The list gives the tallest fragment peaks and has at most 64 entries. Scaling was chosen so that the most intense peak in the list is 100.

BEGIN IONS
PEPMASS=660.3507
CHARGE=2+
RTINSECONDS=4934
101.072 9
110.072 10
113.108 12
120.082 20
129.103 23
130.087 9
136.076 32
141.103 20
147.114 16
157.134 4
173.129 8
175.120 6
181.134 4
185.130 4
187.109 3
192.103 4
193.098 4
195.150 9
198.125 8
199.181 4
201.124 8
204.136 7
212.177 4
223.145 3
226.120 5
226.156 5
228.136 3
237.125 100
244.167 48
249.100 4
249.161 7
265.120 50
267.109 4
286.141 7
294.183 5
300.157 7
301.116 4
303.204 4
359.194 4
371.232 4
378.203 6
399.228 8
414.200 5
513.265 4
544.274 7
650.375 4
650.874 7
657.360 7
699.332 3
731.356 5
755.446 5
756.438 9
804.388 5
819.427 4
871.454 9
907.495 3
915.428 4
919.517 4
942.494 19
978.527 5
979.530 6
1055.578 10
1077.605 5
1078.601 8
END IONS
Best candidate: TYIADVINADPK (prob. 0.99)
Modified residues: none | Theoretical neutral mass: 1318.6769 Da | Precursor error: +7.5 ppm | Intensity explained: 60% | Cleavages seen: 8 of 11 | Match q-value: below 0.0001 | Organism: Candida albicans | Precursor neutral mass: 1318.687 Da | Order taken from the database: T1-Y2, D5-V6, N8-A9
What each peak is: y1-18 = 129.10, y1-17 = 130.09, immonium Y = 136.08, y1 = 147.11, internal IA-28 = 157.13, internal IA = 185.13, y2-18 = 226.16, internal IN = 228.14, a2 = 237.13, y2 = 244.17, b2 = 265.12, internal ADV = 286.14, internal IAD = 300.16, internal NAD = 301.12, y3 = 359.19, b3 = 378.20, internal IADV = 399.23, internal INAD = 414.20, y5 = 544.27, y6 = 657.36, y8 = 871.45, y9 = 942.49, y10 = 1055.58

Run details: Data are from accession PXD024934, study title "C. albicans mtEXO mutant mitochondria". Species: Candida albicans. Conditions of this sample: material: isolated mitochondria; extract: FASP trypsin digest. The protease here was trypsin. Which instrument and fragmentation? LTQ Orbitrap Elite and HCD.